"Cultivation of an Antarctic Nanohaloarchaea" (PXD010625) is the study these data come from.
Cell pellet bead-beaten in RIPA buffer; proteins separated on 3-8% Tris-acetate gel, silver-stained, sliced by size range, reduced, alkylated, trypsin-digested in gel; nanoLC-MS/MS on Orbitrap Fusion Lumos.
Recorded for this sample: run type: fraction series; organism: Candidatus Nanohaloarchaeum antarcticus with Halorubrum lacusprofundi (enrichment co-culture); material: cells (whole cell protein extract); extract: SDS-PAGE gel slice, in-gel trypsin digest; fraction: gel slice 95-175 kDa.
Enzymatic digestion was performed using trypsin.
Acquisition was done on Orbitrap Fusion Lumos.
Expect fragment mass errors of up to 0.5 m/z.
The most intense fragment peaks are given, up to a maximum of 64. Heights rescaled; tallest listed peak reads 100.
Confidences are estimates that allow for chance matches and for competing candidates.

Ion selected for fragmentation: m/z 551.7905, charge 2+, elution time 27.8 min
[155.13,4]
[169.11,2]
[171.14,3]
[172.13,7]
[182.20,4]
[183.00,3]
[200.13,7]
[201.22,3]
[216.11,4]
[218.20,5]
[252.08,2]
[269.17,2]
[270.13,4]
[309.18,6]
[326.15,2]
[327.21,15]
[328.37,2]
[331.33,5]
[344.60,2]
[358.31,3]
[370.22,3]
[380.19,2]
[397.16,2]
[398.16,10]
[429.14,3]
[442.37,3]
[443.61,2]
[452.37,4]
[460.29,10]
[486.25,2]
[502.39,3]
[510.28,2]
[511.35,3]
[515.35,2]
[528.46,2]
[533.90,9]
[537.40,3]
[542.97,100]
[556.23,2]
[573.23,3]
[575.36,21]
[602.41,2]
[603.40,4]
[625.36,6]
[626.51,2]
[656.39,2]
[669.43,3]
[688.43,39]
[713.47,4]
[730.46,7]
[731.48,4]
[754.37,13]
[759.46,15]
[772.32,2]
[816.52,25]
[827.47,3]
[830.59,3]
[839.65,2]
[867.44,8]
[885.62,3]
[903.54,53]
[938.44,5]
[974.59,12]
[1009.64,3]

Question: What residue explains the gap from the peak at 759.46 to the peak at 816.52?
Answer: Delta = 57.06; match: glycine (G) (residue mass 57.02).

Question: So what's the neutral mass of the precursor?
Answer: Computed: 1101.566 Da. Method: (m/z − 1.00728) × 2.

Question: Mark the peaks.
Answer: 172.13 is a2 | 182.20 is b2-18 | 200.13 is b2 | 218.20 is y2 | 269.17 is b3-18 | 270.13 is b3-17 | 326.15 is b4-18 | 327.21 is b4-17 | 331.33 is y3 | 397.16 is b5-18 | 398.16 is b5-17 | 442.37 is y4-18 | 452.37 is y9^2 | 460.29 is y4 | 510.28 is b6-18 | 511.35 is b6-17 | 528.46 is b6 | 542.97 is precursor-18^2 | 575.36 is y5 | 625.36 is b7-18 | 626.51 is b7-18 13C | 688.43 is y6 | 754.37 is b8-18 | 759.46 is y7 | 772.32 is b8 | 816.52 is y8 | 867.44 is b9-18 | 903.54 is y9 | 938.44 is b10-18 | 974.59 is y10

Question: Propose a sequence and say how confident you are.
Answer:
#1 QASGALDELAK | 0.99